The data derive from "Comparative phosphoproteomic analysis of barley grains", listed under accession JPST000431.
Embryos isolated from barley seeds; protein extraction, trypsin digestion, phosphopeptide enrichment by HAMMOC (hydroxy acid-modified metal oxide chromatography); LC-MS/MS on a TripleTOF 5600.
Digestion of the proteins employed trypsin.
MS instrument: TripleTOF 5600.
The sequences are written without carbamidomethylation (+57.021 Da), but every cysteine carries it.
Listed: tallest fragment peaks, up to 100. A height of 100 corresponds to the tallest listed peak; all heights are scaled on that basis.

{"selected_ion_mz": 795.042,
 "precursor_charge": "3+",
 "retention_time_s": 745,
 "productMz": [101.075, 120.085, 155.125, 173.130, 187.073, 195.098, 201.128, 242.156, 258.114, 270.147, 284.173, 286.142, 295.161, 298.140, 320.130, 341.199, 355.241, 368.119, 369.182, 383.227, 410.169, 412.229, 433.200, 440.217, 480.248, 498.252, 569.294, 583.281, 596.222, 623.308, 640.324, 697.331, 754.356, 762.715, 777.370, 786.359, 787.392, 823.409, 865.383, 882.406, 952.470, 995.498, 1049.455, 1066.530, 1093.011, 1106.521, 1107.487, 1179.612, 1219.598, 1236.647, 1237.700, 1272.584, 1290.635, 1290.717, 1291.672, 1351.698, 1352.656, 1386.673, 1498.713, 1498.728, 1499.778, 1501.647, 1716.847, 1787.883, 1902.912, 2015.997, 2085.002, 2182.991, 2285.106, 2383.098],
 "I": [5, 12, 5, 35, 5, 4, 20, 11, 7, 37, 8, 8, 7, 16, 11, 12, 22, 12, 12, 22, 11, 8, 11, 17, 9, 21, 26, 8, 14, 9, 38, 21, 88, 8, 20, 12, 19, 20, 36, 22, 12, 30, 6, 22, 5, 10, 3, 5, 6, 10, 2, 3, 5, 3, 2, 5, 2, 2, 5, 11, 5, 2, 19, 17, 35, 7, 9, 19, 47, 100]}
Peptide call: SLS(+79.97)LDAAFFDGLALQGGGGGGAGHK (prob. 0.75) or S(+79.97)LSLDAAFFDGLALQGGGGGGAGHK (prob. 0.20)
Neutral mass: 2382.104 Da
What each peak is under the best match: [(173.130, "a2"), (187.073, "internal DA"), (270.147, "b3-98"), (284.173, "y2"), (341.199, "y3"), (368.119, "b3"), (383.227, "b4-98"), (410.169, "internal FFD"), (412.229, "y4"), (433.200, "y11-17^2"), (498.252, "y12^2"), (569.294, "b6-98"), (596.222, "b5"), (640.324, "y8"), (697.331, "y9"), (754.356, "y10"), (787.392, "b8-98"), (823.409, "y18^2"), (865.383, "y11-17"), (882.406, "y11"), (995.498, "y12"), (1066.530, "y13"), (1106.521, "b11-98"), (1179.612, "y14"), (1219.598, "b12-98"), (1236.647, "y15"), (1290.635, "b13-98"), (1498.728, "y17"), (1716.847, "y19"), (1787.883, "y20"), (1902.912, "y21"), (2015.997, "y22"), (2085.002, "y23-98"), (2182.991, "y23"), (2383.098, "prec")]